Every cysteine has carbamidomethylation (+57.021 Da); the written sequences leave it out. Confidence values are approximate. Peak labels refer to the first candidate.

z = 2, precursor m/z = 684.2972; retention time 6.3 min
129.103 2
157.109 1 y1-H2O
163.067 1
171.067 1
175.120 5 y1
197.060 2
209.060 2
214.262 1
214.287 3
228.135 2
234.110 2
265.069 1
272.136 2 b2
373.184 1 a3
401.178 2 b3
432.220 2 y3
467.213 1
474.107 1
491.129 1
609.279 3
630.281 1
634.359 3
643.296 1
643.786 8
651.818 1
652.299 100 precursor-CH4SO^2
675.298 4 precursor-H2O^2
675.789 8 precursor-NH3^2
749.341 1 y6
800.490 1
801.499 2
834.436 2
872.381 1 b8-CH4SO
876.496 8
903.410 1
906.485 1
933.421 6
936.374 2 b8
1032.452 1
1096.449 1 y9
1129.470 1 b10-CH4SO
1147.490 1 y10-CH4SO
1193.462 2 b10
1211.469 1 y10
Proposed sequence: RDEM[+15.9949]ASTEQER, 80% or none of these, 20%

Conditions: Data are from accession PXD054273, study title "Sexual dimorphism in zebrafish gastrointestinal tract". Species of origin: Danio rerio. Sample details: material: gastrointestinal tract. Peptides were generated by digestion with trypsin. The fragmentation method was HCD, and the measurements were made on Q Exactive HF.